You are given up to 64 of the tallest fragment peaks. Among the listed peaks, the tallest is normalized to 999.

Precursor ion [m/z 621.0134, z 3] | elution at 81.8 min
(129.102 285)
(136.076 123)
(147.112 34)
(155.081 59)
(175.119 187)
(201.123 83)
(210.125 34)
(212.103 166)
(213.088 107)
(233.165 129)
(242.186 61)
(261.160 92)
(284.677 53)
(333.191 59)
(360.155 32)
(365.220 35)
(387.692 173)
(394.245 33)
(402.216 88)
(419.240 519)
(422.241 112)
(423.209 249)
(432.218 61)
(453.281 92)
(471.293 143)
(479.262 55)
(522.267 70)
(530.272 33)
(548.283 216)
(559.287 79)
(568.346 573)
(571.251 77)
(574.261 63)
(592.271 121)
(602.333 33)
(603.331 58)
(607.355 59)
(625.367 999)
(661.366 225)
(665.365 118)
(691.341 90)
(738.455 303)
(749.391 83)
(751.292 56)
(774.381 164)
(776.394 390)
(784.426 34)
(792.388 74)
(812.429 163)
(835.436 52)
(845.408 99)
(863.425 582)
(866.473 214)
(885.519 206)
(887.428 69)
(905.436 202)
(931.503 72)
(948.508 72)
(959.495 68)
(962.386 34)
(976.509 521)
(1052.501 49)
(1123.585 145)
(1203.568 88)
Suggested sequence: PPPQGDVTALFLGPPGLGK, 0.99
Modifications: none; Error: +2.1 ppm; Backbone bonds with an ion: 10 of 18; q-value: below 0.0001; Source protein: Immunity-related GTPase family Q protein (IRGQ, Q8WZA9); Protein's organism: Homo sapiens; Neutral mass: 1860.018 Da; Order not shown by the fragments: P1-D6, P15-G18
Explained peaks:
mz,ion
625.367,y7
863.425,b9
568.346,y6
976.509,b10
738.455,y8
129.102,y1-H2O
885.519,y9
774.381,b8-H2O
1123.585,b11
471.293,y5
233.165,internal LF-CO
592.271,b6
422.241,internal PPGLG
845.408,b9-H2O
261.160,internal LF
691.341,b7
402.216,b4-H2O
201.123,internal VT
792.388,b8
574.261,b6-H2O
155.081,internal GP
284.677,y6 2+
835.436,a9
365.220,internal LGPP
147.112,y1
Further peaks fit a co-eluting peptide: KIPNPDFFEDLEPFR (3+), giving y1 175.119, b2 242.186, y3 419.240, b4 453.281, y4 548.283, y5 661.366, b6 665.365, y6 776.394, b7 812.429, y7 905.436, b8 959.495, y8 1052.501, b10 1203.568

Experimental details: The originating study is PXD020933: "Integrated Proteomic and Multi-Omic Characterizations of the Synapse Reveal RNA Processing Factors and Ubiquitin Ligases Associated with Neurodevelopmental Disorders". Organisms in this study: Homo sapiens and Mus musculus. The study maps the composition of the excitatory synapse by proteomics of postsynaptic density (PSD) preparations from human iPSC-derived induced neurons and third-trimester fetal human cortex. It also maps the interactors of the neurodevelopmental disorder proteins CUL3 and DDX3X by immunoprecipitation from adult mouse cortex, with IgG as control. Conditions of this sample: strain: hiPSC-derived induced neurons; material: induced neurons; time: 3 weeks; extract: postsynaptic density fraction. Digestion: trypsin. Mass spectrometer: Q Exactive. Fragmentation method: HCD.